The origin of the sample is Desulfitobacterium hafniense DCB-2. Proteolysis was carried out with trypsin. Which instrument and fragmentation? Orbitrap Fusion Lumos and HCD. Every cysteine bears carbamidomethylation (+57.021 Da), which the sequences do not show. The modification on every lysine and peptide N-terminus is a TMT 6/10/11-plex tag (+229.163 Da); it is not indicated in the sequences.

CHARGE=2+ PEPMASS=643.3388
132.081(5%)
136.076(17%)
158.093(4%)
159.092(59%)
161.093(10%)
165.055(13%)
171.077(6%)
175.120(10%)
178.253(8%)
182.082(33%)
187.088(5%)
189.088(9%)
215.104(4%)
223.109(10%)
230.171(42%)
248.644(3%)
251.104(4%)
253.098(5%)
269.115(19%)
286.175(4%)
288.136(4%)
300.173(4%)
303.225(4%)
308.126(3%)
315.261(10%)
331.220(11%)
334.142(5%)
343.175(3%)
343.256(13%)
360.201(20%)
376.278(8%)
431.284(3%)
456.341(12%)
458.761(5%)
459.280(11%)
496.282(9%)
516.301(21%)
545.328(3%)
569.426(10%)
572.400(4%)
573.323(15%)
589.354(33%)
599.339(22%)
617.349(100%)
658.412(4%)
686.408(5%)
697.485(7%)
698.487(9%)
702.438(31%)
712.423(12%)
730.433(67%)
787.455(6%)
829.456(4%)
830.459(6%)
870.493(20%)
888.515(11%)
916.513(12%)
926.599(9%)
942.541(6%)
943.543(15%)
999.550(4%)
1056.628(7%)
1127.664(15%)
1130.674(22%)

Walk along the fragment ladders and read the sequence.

Given a precursor m/z of 643.3388 and a charge of 2+, the neutral mass equals 1284.663 Da.

From a start of one proton (1.007), the b ions read from the N-terminal end:
b1 331.220: +330.213 = T with the terminal +229.16
b2 459.280: +128.060 = Q
b3 516.301: +57.021 = G
b4 617.349: +101.048 = T
b5 730.433: +113.084 = L/I
b6 916.513: +186.080 = W
The gap from the last b ion to the whole peptide (MH+, less water) is 351.15, which corresponds to a stretch of undetermined residues

From these steps alone: TQGTLW[351.15]. Mass does not tell L from I, so L stands for either.

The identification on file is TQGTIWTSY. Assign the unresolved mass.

351.15 = TSY (calculated 351.143)
Peptide mass: 1284.655 Da (calculated).

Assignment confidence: firm, 99%
What each peak is: imm(Y) (136.076), imm(W) (159.092), int(TS-CO) (161.093), int(TS-H2O) (171.077), y1 (182.082), int(TS) (189.088), tag ion (230.171), y2-H2O (251.104), y2 (269.115), int(WT) (288.136), int(IW) (300.173), a1 (303.225), b1 (331.220), a2 (431.284), b2 (459.280), b3 (516.301), a4 (589.354), b4-H2O (599.339), b4 (617.349), a5 (702.438), b5-H2O (712.423), b5 (730.433), a6 (888.515), b6 (916.513), b7-H2O (999.550)